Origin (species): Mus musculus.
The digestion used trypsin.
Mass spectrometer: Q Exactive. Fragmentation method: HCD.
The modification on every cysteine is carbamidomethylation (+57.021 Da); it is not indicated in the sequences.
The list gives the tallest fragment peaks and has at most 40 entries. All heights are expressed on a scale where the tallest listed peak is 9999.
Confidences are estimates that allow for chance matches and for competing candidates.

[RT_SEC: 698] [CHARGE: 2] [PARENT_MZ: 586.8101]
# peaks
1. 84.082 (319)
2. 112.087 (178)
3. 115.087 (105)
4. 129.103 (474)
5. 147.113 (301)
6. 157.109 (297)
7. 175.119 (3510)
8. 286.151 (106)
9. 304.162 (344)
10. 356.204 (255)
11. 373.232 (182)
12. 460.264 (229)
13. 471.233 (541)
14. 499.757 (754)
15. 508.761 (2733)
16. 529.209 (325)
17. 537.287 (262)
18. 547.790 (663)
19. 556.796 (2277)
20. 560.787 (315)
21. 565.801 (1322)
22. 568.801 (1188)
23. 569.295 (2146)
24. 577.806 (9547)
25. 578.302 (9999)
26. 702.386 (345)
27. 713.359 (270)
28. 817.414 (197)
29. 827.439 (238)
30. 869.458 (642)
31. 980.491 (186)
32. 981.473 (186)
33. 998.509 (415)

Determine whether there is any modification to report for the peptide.
None.

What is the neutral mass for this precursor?
Evaluating 2 × (m/z − 1.00728) gives 1171.606 Da.

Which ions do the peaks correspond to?
175.119 y1 +R, 304.162 y2 +E, 460.264 y3 +R, 702.386 y5 +LE, 817.414 y6 +D, 356.204 b3 +QAR, 471.233 b4 +D, 713.359 b6 +LE, 869.458 b7 +R, 998.509 b8 +E, 499.757 b8++, 157.109 y1-H2O, 286.151 y2-H2O, 980.491 b8-H2O, 981.473 b8-NH3, 577.806 p-H2O++, 578.302 p-NH3++, 112.087 Imm-R-NH3

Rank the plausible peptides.
1. QARDLERER (confidence 99%)

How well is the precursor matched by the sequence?
The computed m/z is 586.8102; the error is therefore -0.1 ppm.